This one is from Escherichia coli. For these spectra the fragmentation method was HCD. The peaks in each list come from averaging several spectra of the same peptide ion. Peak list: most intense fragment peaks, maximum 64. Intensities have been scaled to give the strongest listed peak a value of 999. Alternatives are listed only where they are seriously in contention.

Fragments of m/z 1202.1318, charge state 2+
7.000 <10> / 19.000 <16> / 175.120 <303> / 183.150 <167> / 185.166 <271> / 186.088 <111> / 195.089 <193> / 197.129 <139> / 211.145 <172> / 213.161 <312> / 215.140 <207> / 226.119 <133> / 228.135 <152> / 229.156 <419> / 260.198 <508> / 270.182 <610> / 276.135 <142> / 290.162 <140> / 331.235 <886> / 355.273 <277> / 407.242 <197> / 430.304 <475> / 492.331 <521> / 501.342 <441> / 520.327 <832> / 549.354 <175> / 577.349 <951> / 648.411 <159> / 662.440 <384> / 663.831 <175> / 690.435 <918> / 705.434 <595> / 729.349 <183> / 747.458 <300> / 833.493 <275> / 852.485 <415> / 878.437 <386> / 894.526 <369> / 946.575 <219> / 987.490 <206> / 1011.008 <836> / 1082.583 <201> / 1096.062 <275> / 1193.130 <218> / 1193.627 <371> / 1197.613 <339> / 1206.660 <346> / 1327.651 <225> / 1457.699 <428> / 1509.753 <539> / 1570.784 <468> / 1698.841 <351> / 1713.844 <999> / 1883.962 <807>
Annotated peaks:
y2 +LK 260.198
y3 +A 331.235
y4 +V 430.304
y5 +A 501.342
y6 +F 648.411
y7 +G 705.434
y8 +Q 833.493
y9 +L 946.575
y11 +EM 1206.660
y14 +GMD 1509.753
y16 +GF 1713.844
y18 +GI 1883.962
y19 2+ +H 1011.008
y21 2+ +GI 1096.062
b2 +IV 213.161
b3 +G 270.182
b5 +IH 520.327
b6 +G 577.349
b7 +I 690.435
b8 +G 747.458
b9 +F 894.526
b11 +GM 1082.583
b12 +D 1197.613
b13 2+ +E 663.831
b14 +M 1457.699
b14 2+ 729.349
b15 +L 1570.784
b16 +Q 1698.841
b17 2+ +G 878.437
b19 2+ +FA 987.490
a2 185.166
a5 492.331
a6 549.354
a7 662.440
parent-H2O 2+ 1193.130
parent-NH3 2+ 1193.627
int. QG 186.088
int. HG 195.089
int. GIG 228.135
int. GFA 276.135
int. VGIH 407.242
Putative IDs: {"IVGIHGIGFGMDEMLQGFAVALK": "99%"}
Elemental formula: C110H175N27O29S2 | Monoisotopic mass: 2402.2490 Da | Cleavages seen: 19 of 22 | Protein match: Glutathione reductase (gor, P06715) | Taxon: Escherichia coli | Stretches of unproven order: I1-V2, G10-M11, L22-K23